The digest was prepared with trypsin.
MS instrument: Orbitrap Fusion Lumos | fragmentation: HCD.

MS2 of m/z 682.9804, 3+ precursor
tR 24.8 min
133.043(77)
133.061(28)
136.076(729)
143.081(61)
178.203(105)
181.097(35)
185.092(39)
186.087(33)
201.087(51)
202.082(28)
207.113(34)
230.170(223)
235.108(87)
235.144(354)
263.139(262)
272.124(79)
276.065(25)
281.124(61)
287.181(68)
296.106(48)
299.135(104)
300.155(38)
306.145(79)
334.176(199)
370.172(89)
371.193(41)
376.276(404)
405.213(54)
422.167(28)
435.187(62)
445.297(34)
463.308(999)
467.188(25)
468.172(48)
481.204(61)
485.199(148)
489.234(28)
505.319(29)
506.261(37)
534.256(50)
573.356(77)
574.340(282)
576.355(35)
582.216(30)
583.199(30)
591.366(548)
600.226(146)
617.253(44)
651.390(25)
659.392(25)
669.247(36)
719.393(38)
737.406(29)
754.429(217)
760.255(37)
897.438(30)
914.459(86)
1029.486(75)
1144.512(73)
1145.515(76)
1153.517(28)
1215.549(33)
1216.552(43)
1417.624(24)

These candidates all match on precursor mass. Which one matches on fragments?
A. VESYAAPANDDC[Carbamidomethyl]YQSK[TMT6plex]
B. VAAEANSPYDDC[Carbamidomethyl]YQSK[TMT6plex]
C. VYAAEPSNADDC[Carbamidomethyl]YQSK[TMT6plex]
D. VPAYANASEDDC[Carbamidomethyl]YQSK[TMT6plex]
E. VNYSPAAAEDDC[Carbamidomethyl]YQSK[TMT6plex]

Option C.

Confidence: almost certain
Annotated peaks:
y1 376.276
y2 463.308
y3 591.366
y4 754.429
y5 914.459
y6 1029.486
y7 1144.512
y8 1215.549
b2 263.139
b3 334.176
b4 405.213
b5 534.256
y2-18 445.297
y3-18 573.356
y3-17 574.340
y3-18^2+ 287.181
y4-17 737.406
y5-17 897.438
a2 235.144
a5 506.261
internal AA 143.081
internal PS 185.092
internal NA 186.087
internal AE 201.087
internal SN 202.082
internal YA-28 207.113
internal YA 235.108
internal AAE 272.124
internal DC[Carbamidomethyl] 276.065
internal PSN-18 281.124
internal PSN 299.135
internal YAA 306.145
internal PSNA 370.172
internal YAAE 435.187
internal PSNAD 485.199
internal PSNADD 600.226
C(cam) immonium 133.043
Y immonium 136.076
tag ion 230.170
y7 M+1 1145.515
y8 M+1 1216.552